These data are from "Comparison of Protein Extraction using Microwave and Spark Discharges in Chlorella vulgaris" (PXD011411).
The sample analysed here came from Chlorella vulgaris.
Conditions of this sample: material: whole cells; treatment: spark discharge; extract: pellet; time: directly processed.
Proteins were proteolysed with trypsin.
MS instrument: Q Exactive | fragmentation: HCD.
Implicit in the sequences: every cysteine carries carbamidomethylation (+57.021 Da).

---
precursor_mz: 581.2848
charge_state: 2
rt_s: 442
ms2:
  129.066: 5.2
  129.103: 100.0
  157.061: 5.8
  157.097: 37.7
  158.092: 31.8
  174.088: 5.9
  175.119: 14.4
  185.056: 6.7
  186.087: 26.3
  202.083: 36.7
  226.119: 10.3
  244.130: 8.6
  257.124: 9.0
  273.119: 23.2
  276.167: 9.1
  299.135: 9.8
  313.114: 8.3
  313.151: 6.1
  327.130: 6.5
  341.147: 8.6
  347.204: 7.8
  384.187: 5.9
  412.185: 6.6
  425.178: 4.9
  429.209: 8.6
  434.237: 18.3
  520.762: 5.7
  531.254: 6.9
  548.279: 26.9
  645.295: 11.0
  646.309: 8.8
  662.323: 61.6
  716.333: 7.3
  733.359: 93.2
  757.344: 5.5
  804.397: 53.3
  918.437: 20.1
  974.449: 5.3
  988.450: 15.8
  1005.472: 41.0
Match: GVSNAANNSATR 99%
Elemental formula: C44H76N18O19
Monoisotopic mass: 1160.5534 Da
Precursor mass error: +1.4 ppm
Matched intensity: 89%
Backbone bonds with an ion: 10 of 11
Protein match: Uncharacterized protein (D9Q98_001400, A0A9D4U0A9)
Precursor neutral mass: 1160.555 Da
Matched peaks:
129.103	a2
157.097	b2
158.092	y1-NH3
174.088	internal SN-CO
175.119	y1
186.087	internal NA
202.083	internal SN
226.119	b3-H2O
244.130	b3
257.124	internal NAA
273.119	internal SNA
276.167	y2
341.147	b4-NH3
347.204	y3
412.185	b5-NH3
429.209	b5
434.237	y4
531.254	y5-NH3
548.279	y5
645.295	y6-NH3
662.323	y6
716.333	y7-NH3
733.359	y7
804.397	y8
918.437	y9
988.450	y10-NH3
1005.472	y10